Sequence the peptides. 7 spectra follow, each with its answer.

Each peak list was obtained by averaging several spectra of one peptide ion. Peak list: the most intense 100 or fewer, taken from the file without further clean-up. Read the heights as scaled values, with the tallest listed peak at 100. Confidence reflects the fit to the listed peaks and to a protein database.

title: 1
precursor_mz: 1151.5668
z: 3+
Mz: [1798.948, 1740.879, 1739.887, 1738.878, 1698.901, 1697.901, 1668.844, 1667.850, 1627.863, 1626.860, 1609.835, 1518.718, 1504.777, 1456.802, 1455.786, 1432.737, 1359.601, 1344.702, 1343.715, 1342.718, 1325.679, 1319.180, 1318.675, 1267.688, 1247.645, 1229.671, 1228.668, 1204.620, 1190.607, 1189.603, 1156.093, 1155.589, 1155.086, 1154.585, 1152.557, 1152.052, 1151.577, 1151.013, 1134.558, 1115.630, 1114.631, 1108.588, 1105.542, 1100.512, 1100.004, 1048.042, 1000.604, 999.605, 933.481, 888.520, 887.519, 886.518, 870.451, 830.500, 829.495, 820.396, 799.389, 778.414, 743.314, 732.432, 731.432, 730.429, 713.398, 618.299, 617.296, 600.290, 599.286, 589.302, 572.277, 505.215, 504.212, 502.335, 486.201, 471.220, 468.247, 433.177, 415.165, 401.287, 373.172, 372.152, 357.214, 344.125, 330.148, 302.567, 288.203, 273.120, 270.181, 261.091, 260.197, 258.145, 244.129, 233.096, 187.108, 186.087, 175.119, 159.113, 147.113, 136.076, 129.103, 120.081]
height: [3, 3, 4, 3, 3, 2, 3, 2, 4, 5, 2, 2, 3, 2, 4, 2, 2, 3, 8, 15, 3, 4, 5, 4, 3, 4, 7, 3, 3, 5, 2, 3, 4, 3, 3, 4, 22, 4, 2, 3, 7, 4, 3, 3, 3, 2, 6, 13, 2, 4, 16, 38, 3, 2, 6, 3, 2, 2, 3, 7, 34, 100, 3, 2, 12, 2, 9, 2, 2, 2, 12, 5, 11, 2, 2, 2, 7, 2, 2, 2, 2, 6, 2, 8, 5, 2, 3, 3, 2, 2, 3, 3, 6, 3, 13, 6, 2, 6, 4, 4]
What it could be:
1. EMTAAILSQC[Carbamidomethyl]GN[Deamidated]TLYTAGNLNNDIGVPMTLLR 95%
Intensity explained: 74%
Ion assignments: 175.119 = y1+, 288.203 = y2+, 401.287 = y3+, 502.335 = y4+, 730.429 = y6+, 829.495 = y7+, 886.518 = y8+, 999.605 = y9+, 1114.631 = y10+, 1228.668 = y11+, 1342.718 = y12+, 1455.786 = y13+, 1626.860 = y15+, 1697.901 = y16+, 1798.948 = y17+, 261.091 = b2+, 433.177 = b4+, 504.212 = b5+, 617.296 = b6+, 713.398 = y6-NH3+, 1325.679 = y12-NH3+, 1609.835 = y15-NH3+, 344.125 = b3-H2O+, 415.165 = b4-H2O+, 486.201 = b5-H2O+, 599.286 = b6-H2O+, 233.096 = a2+, 589.302 = a6+, 1151.577 = p+++, 244.129 = internal-TAA, 270.181 = internal-IGV, 330.148 = internal-PMT, 357.214 = internal-TAAI, 136.076 = immonium Y, 505.215 = b5+ iso1, 600.290 = b6-H2O+ iso1, 618.299 = b6+ iso1, 731.432 = y6+ iso1, 732.432 = y6+ iso2, 830.500 = y7+ iso1, 887.519 = y8+ iso1, 888.520 = y8+ iso2, 1000.604 = y9+ iso1, 1115.630 = y10+ iso1, 1229.671 = y11+ iso1, 1343.715 = y12+ iso1, 1344.702 = y12+ iso2, 1456.802 = y13+ iso1, 1627.863 = y15+ iso1, 1698.901 = y16+ iso1

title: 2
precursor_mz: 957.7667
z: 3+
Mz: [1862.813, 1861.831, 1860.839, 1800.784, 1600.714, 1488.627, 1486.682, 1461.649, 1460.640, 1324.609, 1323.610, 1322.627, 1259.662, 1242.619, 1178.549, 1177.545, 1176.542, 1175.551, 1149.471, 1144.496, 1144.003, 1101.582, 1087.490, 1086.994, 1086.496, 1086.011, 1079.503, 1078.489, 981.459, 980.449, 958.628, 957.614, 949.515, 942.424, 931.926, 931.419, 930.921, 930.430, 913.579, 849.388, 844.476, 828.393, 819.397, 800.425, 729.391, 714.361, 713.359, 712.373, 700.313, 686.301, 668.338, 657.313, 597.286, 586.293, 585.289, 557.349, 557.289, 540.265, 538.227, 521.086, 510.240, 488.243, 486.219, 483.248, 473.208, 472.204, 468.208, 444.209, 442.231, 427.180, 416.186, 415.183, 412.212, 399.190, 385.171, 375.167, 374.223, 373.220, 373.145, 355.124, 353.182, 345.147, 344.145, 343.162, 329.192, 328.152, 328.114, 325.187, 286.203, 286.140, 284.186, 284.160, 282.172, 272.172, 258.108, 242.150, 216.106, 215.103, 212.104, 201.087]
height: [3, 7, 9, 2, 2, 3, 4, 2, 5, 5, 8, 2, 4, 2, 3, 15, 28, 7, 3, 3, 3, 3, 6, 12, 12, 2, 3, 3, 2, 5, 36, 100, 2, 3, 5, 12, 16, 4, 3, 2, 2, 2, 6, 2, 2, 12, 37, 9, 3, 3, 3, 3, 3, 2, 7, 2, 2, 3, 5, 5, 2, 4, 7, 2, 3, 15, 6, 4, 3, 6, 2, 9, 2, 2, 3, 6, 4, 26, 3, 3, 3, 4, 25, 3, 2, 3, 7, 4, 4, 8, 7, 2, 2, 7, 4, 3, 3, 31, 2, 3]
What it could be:
1. DVEAGLDPDVPYNYFPHNDPQN[Deamidated]TPR 99%
Intensity explained: 57%
Ion assignments: 272.172 = y2+, 373.220 = y3+, 488.243 = y4+, 713.359 = y6+, 828.393 = y7+, 942.424 = y8+, 1176.542 = y10+, 1323.610 = y11+, 1486.682 = y12+, 1600.714 = y13+, 1860.839 = y15+, 930.921 = y15++, 980.449 = y16++, 1086.496 = y18++, 1144.003 = y19++, 215.103 = b2+, 344.145 = b3+, 415.183 = b4+, 472.204 = b5+, 585.289 = b6+, 700.313 = b7+, 444.209 = a5+, 557.289 = a6+, 201.087 = internal-EA, 242.150 = internal-AGL, 258.108 = internal-EAG, 286.140 = internal-GLD, 328.114 = internal-DPD, 345.147 = internal-QN[Deamidated]T, 375.167 = internal-PYN, 427.180 = internal-DPDV, 538.227 = internal-PYNY, 216.106 = b2+ iso1, 374.223 = y3+ iso1, 416.186 = b4+ iso1, 473.208 = b5+ iso1, 586.293 = b6+ iso1, 714.361 = y6+ iso1, 931.419 = y15++ iso1, 931.926 = y15++ iso2, 1086.994 = y18++ iso1, 1087.490 = y18++ iso2, 1144.496 = y19++ iso1, 1177.545 = y10+ iso1, 1178.549 = y10+ iso2, 1324.609 = y11+ iso1, 1861.831 = y15+ iso1, 1862.813 = y15+ iso2

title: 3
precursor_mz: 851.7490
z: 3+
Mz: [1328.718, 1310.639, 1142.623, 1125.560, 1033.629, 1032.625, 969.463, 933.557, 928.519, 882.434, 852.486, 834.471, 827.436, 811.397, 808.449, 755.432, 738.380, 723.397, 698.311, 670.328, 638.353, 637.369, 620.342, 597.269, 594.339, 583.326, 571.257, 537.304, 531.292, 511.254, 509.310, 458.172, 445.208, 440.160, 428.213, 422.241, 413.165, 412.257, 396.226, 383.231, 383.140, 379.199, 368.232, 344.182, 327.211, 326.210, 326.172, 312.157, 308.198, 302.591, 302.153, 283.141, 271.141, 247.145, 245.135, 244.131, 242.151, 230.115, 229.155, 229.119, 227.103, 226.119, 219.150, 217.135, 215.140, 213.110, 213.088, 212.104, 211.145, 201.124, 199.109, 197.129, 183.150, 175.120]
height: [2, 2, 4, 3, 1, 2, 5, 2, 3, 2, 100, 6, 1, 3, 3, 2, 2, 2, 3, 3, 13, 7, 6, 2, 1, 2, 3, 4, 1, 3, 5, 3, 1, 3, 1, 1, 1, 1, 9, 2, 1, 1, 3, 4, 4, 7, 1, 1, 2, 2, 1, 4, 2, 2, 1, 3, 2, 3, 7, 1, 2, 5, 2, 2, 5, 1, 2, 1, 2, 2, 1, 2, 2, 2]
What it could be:
1. E[Glu->pyro-Glu]MGTGLVVTELMGQGVSAITGDYSR 99%
Intensity explained: 12%
Ion assignments: 175.120 = y1+, 213.110 = y3++, 597.269 = y5+, 698.311 = y6+, 811.397 = y7+, 882.434 = y8+, 969.463 = y9+, 1125.560 = y11+, 1310.639 = y13+, 458.172 = b5+, 571.257 = b6+, 670.328 = b7+, 383.140 = b4-H2O+, 440.160 = b5-H2O+

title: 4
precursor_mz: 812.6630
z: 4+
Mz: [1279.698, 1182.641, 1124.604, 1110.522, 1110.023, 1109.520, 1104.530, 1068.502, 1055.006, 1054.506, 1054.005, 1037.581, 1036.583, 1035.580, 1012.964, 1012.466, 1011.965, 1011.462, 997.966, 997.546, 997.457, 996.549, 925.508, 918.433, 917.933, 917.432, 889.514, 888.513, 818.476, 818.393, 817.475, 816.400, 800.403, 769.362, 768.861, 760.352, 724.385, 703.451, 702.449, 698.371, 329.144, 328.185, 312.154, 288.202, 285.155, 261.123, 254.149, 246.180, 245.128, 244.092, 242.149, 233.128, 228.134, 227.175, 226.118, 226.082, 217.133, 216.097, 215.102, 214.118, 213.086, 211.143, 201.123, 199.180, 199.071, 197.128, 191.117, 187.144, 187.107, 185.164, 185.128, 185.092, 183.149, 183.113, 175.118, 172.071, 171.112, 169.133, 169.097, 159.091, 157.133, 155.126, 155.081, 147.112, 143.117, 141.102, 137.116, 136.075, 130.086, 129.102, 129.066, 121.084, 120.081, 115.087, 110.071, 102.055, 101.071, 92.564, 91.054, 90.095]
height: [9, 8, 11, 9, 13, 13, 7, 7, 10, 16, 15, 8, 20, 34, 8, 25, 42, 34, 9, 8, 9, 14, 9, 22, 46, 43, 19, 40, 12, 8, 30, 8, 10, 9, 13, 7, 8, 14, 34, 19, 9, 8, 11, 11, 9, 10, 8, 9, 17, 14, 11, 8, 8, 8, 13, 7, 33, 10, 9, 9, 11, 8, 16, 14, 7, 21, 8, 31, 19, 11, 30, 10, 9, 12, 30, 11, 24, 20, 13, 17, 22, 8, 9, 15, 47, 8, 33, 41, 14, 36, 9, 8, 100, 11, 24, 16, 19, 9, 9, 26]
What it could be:
1. EETIRPYDM[Oxidation]GITLLDVNFQAARPPEEVK 90%
Intensity explained: 22%
Ion assignments: 147.112 = y1+, 246.180 = y2+, 698.371 = y6+, 925.508 = y8+, 996.549 = y9+, 1124.604 = y10+, 800.403 = y14++, 129.102 = y1-H2O+, 130.086 = y1-NH3+, 816.400 = b14-NH3++, 1054.005 = b18-NH3++, 102.055 = a1+, 101.071 = immonium Q, 120.081 = immonium F, 136.075 = immonium Y, 121.084 = immonium F iso1, 997.546 = y9+ iso1, 1054.506 = b18-NH3++ iso1, 1055.006 = b18-NH3++ iso2

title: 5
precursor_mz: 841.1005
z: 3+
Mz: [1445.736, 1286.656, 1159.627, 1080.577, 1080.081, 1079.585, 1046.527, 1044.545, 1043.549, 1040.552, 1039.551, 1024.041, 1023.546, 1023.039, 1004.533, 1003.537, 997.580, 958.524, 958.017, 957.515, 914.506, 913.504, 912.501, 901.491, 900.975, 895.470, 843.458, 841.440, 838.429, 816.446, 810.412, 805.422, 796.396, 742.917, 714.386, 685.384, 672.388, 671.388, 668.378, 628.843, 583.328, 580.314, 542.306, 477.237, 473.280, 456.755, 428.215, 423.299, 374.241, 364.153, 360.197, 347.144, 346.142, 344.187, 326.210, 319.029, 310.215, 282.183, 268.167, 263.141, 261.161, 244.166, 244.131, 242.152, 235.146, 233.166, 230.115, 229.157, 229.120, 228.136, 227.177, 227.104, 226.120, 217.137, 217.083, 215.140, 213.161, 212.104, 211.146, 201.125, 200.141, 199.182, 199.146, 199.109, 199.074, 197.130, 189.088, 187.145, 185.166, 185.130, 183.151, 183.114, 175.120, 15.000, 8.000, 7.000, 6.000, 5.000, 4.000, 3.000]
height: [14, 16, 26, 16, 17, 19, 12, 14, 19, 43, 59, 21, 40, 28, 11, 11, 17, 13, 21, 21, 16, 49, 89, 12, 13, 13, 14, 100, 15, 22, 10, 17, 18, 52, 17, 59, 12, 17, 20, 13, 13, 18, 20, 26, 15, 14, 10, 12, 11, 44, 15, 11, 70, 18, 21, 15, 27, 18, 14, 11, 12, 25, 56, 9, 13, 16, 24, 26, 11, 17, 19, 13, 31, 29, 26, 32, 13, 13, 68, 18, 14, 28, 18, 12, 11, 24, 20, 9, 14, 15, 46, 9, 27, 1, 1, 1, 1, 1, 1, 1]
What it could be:
1. DTFLMIDKLGTDKMPFFFNLK 98%
Intensity explained: 34%
Ion assignments: 374.241 = y3+, 261.161 = y4++, 668.378 = y5+, 912.501 = y7+, 456.755 = y7++, 1043.549 = y8+, 1286.656 = y10+, 843.458 = y14++, 900.975 = y15++, 957.515 = y16++, 1023.039 = y17++, 1079.585 = y18++, 217.083 = b2+, 364.153 = b3+, 477.237 = b4+, 895.470 = y7-NH3+, 199.074 = b2-H2O+, 346.142 = b3-H2O+, 796.396 = b14-H2O++, 189.088 = a2+, 347.144 = b3-H2O+ iso1, 901.491 = y15++ iso1, 913.504 = y7+ iso1, 914.506 = y7+ iso2, 958.017 = y16++ iso1, 958.524 = y16++ iso2, 1023.546 = y17++ iso1, 1024.041 = y17++ iso2, 1044.545 = y8+ iso1, 1080.081 = y18++ iso1, 1080.577 = y18++ iso2

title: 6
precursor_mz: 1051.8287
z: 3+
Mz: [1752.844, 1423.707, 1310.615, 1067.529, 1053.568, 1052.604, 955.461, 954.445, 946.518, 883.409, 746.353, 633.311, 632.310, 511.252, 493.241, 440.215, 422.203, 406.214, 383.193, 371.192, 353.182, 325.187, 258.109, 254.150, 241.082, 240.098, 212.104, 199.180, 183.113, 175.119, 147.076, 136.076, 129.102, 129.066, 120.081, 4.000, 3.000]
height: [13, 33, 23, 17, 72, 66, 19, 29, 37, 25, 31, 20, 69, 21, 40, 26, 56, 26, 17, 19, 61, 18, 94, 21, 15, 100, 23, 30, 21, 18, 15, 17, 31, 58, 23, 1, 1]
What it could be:
1. E[Glu->pyro-Glu]QLSALM[Oxidation]DGETLDSELLNELAHNPEMQK 90%
Intensity explained: 57%
Ion assignments: 406.214 = y3+, 632.310 = y5+, 746.353 = y6+, 883.409 = y7+, 954.445 = y8+, 1067.529 = y9+, 1310.615 = y11+, 1423.707 = y12+, 1752.844 = y15+, 240.098 = b2+, 353.182 = b3+, 440.215 = b4+, 511.252 = b5+, 129.102 = y1-H2O+, 422.203 = b4-H2O+, 493.241 = b5-H2O+, 212.104 = a2+, 325.187 = a3+, 633.311 = y5+ iso1, 955.461 = y8+ iso1

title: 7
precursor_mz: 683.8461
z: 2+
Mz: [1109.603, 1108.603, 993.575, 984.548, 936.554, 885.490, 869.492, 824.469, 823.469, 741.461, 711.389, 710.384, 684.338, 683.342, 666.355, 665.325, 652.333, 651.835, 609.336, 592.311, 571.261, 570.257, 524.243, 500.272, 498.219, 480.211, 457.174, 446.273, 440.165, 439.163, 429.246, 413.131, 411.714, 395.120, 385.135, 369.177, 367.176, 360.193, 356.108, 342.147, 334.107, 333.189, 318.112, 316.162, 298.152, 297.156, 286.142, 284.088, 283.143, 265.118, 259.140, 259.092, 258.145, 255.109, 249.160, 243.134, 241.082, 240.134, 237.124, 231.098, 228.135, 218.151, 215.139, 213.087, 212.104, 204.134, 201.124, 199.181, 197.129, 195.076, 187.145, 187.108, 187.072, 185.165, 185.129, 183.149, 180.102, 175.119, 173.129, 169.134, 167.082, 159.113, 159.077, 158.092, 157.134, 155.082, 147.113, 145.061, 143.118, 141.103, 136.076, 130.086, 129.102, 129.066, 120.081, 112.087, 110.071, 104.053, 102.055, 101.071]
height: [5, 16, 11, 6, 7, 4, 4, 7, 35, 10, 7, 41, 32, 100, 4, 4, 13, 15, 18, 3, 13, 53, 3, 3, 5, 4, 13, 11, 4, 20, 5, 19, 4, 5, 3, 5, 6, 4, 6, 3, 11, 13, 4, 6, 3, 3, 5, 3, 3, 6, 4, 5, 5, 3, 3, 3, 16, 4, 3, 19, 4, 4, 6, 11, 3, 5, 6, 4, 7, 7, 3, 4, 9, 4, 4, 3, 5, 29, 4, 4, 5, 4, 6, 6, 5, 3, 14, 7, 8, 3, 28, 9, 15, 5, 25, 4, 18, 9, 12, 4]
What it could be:
1. EEN[Deamidated]GLLTYIGTR 99%
Intensity explained: 35%
Ion assignments: 175.119 = y1+, 333.189 = y3+, 446.273 = y4+, 609.336 = y5+, 710.384 = y6+, 823.469 = y7+, 936.554 = y8+, 993.575 = y9+, 1108.603 = y10+, 259.092 = b2+, 158.092 = y1-NH3+, 259.140 = y2-NH3+, 316.162 = y3-NH3+, 429.246 = y4-NH3+, 592.311 = y5-NH3+, 241.082 = b2-H2O+, 356.108 = b3-H2O+, 413.131 = b4-H2O+, 102.055 = a1+, 231.098 = a2+, 286.142 = internal-N[Deamidated]GL, 112.087 = immonium R-NH3, 136.076 = immonium Y, 711.389 = y6+ iso1, 824.469 = y7+ iso1, 1109.603 = y10+ iso1

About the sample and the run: The sample originates from Escherichia coli. Fragmentation | HCD.